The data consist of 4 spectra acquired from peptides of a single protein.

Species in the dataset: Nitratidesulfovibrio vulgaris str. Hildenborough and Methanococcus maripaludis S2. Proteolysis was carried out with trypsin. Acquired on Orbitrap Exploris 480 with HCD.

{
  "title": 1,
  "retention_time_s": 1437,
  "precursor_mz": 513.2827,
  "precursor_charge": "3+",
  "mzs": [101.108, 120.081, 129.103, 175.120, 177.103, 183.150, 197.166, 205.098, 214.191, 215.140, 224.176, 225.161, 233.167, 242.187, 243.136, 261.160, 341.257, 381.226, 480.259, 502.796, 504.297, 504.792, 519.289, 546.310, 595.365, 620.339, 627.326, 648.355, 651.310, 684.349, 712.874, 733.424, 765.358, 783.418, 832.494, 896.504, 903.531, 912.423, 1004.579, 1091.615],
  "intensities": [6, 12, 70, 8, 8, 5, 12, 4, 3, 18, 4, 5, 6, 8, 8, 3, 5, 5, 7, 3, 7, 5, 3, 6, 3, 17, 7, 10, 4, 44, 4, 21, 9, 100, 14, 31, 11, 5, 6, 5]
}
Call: LEGFSTAVITTKDR (prob. 99%)
Fragment matches:
101.108 K immonium
120.081 F immonium
175.120 y1
215.140 a2
243.136 b2
502.796 y9++
519.289 y4
546.310 y10++
620.339 y5
648.355 y12++
712.874 y13++
733.424 y6
832.494 y7
903.531 y8
1004.579 y9
1091.615 y10
Likely also present: KIVGFFTGR [z=2] - b2 242.187, b3 341.257, y4 480.259, y5 627.326, y6 684.349, y7 783.418, y8 896.504

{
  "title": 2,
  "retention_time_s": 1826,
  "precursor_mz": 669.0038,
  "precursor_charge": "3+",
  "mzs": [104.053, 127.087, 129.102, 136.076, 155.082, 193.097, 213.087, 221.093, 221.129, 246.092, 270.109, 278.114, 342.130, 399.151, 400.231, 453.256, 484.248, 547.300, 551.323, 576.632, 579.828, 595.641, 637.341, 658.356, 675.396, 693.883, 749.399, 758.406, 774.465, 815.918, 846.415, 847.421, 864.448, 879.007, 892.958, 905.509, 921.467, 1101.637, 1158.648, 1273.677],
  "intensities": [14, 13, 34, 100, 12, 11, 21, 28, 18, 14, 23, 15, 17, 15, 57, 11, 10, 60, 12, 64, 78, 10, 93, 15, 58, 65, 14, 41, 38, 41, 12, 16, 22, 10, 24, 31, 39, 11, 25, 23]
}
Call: YGGPDEIDGPVMVKFPGAR (prob. 99%)
Fragment matches:
104.053 M immonium
127.087 GP-CO internal
136.076 Y immonium
155.082 GP internal
193.097 a2
213.087 PD internal
221.093 b2
270.109 GPD internal
278.114 b3
342.130 PDE internal
399.151 GPDE internal
400.231 y4
453.256 y8++
547.300 y5
551.323 y10++
576.632 y16+++
579.828 y11++
595.641 y17+++
637.341 y12++
675.396 y6
693.883 y13++
749.399 y14-H2O++
758.406 y14++
774.465 y7
815.918 y15++
864.448 y16++
892.958 y17++
905.509 y8
921.467 y18++
1101.637 y10
1158.648 y11
1273.677 y12

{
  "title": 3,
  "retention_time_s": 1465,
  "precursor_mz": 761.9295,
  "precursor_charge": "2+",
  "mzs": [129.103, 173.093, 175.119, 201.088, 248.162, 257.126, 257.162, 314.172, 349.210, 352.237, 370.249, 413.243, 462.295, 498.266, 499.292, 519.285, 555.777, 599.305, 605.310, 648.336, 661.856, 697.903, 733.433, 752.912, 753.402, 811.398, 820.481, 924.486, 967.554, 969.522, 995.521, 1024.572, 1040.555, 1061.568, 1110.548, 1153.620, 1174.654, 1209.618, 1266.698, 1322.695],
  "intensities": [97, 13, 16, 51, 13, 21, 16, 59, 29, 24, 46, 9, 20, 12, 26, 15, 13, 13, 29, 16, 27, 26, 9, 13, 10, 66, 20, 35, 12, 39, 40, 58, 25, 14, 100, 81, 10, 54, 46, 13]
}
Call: GAKLEGFSTAVITTK (prob. 99%)
Fragment matches:
129.103 y1-H2O
248.162 y2
257.162 b3
349.210 y3
352.237 b4-H2O
370.249 b4
462.295 y4
499.292 b5
697.903 y13++
820.481 y8
967.554 y9
1024.572 y10
1061.568 b11
1153.620 y11
1174.654 b12
1266.698 y12
Likely also present: AEIVDAIYEKTDR [z=2] - y1 175.119, b2 201.088, b3 314.172, b4 413.243, b6 599.305, y5 648.336, y6 811.398, y7 924.486, y8 995.521, y9 1110.548, y10 1209.618, y11 1322.695

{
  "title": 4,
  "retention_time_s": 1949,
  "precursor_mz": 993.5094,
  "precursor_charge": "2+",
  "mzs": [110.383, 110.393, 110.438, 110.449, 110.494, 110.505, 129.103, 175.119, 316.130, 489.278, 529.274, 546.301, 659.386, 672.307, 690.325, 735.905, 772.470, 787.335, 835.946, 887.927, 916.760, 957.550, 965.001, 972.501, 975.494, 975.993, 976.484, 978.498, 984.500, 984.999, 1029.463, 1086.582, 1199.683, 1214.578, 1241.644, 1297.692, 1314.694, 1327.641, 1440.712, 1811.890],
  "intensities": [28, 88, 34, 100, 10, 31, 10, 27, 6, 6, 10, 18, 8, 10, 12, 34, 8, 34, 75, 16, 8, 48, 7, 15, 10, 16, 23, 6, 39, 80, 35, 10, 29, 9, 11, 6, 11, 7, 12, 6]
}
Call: WEAERDLEGQLLGGSGLR (prob. 99%)
Fragment matches:
175.119 y1
316.130 b2
489.278 y5
529.274 y6-NH3
546.301 y6
659.386 y7
672.307 b5
735.905 y14++
772.470 y8
787.335 b6
835.946 y16++
957.550 y10
984.500 precursor-H2O++
984.999 precursor-NH3++
1029.463 b8
1086.582 y11
1199.683 y12
1297.692 y13-NH3
1314.694 y13
1327.641 b11
1440.712 b12
1811.890 b17

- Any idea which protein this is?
  5-formaminoimidazole-4-carboxamide-1-(beta)-D-ribofuranosyl 5'-monophosphate synthetase (purP, Q6LXH8, Methanococcus maripaludis).

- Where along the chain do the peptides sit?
  GAKLEGFSTAVITTK (35-49), LEGFSTAVITTKDR (38-51), WEAERDLEGQLLGGSGLR (121-138), YGGPDEIDGPVMVKFPGAR (143-161).

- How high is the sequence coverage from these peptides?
  Sequence coverage: 54/361 residues, 15%.